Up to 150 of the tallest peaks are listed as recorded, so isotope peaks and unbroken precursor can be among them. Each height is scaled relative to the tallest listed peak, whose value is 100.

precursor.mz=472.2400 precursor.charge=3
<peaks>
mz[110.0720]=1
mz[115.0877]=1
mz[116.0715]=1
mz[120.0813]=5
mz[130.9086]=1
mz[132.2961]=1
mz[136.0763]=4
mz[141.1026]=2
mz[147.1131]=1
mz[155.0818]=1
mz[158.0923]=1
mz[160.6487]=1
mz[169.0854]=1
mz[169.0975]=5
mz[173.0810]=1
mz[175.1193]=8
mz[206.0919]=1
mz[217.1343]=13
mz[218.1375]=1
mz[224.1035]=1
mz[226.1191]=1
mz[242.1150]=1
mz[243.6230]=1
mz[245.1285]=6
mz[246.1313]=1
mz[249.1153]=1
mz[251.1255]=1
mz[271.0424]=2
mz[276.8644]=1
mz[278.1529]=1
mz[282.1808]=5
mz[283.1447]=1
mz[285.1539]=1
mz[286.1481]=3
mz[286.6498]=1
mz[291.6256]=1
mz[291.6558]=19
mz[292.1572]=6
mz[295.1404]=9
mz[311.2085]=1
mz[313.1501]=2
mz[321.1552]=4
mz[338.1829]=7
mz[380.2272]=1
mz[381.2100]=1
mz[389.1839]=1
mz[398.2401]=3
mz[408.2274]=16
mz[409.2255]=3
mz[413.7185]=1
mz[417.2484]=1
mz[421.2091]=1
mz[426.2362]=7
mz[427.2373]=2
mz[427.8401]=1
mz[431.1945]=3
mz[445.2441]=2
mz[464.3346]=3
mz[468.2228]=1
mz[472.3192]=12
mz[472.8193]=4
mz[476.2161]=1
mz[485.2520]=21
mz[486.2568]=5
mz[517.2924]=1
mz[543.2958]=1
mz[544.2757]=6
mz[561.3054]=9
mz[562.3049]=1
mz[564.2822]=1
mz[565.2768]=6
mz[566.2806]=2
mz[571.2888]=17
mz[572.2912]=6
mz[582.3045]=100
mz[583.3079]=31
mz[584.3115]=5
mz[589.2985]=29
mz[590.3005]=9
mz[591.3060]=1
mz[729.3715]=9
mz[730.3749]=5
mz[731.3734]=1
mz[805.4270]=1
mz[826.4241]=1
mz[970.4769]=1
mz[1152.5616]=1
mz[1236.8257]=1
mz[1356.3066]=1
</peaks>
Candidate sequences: {"PALYSGPFPFYR": "90%"}
Modifications: none | Chemical formula: C71H95N15O16 | Calculated monoisotopic mass: 1413.7081 Da | Error: -7.0 ppm | Matched intensity: 78% | Backbone bonds with an ion: 9 of 11 | Protein's organism: Homo sapiens | Measured neutral mass: 1413.698 Da
Peak labels: 582.3045 = y4, 583.3079 = y4 M+1, 589.2985 = b6, 485.2520 = y3, 291.6558 = y4^2+, 571.2888 = b6-H2O, 217.1343 = int PF-CO, 561.3054 = a6, 590.3005 = b6 M+1, 729.3715 = y5, 175.1193 = y1, 338.1829 = y2, 292.1572 = y4^2+ M+1, 245.1285 = int PF, 565.2768 = y4-NH3, 572.2912 = b6-H2O M+1, 584.3115 = y4 M+2, 120.0813 = F immonium, 169.0975 = b2, 282.1808 = b3, 730.3749 = y5 M+1, 486.2568 = y3 M+1, 321.1552 = y2-NH3, 136.0763 = Y immonium, 445.2441 = b4, 141.1026 = a2, 566.2806 = y4-NH3 M+1, 562.3049 = a6 M+1, 826.4241 = y6, 283.1447 = y4-NH3^2+, 218.1375 = int PF-CO M+1, 417.2484 = a4, 468.2228 = y3-NH3, 591.3060 = b6 M+2, 155.0818 = int GP, 224.1035 = int SGP-H2O, 242.1150 = int SGP, 158.0923 = y1-NH3, 731.3734 = y5 M+2, 970.4769 = y8, 421.2091 = int LYSG, 413.7185 = y6^2+, 246.1313 = int PF M+1, 389.1839 = int SGPF

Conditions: The sample was sourced from Homo sapiens. Dissociation method: HCD.